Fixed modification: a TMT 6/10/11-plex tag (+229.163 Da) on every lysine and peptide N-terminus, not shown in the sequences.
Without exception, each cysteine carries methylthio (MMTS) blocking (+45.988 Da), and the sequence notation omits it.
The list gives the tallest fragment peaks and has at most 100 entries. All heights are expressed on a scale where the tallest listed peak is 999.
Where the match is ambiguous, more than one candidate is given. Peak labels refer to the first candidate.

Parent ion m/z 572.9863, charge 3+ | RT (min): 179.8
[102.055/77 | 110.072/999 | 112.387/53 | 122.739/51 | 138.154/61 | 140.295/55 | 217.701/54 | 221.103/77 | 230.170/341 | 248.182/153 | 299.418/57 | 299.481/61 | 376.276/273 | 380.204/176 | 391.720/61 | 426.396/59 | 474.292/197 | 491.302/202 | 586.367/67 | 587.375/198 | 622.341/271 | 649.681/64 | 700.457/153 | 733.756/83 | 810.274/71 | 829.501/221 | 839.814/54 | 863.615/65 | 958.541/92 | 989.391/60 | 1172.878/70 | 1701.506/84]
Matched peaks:
immonium H: 110.072
cleaved tag: 230.170
y1: 376.276
y3: 622.341
b5: 829.501
y2: 491.302
b3: 587.375
b2: 474.292
y4^2: 380.204
b4: 700.457
b6: 958.541
immonium E: 102.055
Best match: PFILEEHMDK
Reliability: 0.99
Other contenders: none close
Molecular formula: C73[13C]8H127N15[15N]2O21S; Monoisotopic mass: 1715.9322 Da; From protein: 3-hydroxyisobutyryl-CoA hydrolase (HIBCH, A0A5F9C9G5); Species: Oryctolagus cuniculus; Observed mass: 1715.937 Da; Order not fixed by the main ion series: P1-F2

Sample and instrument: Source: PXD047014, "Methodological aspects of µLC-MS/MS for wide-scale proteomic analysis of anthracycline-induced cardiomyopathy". The sample material stems from Oryctolagus cuniculus. Conditions of this sample: strain: New Zealand White; material: left ventricular myocardium; tmt channels: daunorubicin-treated and saline control, 3 animals each. For digestion, trypsin was used. Instrument: Q Exactive (fragmentation by HCD).